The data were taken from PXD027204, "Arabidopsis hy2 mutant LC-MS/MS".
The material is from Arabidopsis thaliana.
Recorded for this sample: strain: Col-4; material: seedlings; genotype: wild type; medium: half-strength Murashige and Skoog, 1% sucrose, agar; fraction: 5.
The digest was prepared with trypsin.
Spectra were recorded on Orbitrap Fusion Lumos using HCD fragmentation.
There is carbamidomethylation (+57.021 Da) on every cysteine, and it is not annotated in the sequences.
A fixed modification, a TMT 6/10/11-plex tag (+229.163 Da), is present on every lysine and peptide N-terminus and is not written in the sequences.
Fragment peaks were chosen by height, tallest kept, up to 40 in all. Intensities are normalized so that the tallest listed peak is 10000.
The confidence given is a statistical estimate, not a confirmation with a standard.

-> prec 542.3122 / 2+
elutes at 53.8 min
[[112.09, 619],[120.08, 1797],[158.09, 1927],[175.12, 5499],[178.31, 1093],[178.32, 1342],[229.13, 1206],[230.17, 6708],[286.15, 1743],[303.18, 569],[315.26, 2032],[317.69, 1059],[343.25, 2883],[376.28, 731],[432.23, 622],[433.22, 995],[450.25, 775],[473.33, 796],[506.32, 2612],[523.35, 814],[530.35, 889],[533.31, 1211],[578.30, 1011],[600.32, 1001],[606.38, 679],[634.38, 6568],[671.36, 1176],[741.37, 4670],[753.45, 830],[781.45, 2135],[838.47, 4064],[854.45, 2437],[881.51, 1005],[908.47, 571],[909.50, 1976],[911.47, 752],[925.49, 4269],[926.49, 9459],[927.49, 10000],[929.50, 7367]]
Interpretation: LYQFGAR
Match confidence: 99%
Not ruled out: none
Precursor mass error: +2.1 ppm; Explained intensity: 55%; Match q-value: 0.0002
Peak annotations:
ion	m/z
tag ion	230.17
b3	634.38
y1	175.12
y6	741.37
b5	838.47
b1	343.25
b2	506.32
b4	781.45
a1	315.26
b6	909.50
y1-NH3	158.09
imm. F	120.08
y3-NH3	286.15
parent-H2O++	533.31
y2-NH3	229.13
y5	578.30
a6	881.51
y4-NH3	433.22
a4	753.45
y4	450.25
a3	606.38
imm. R-NH3	112.09
y3	303.18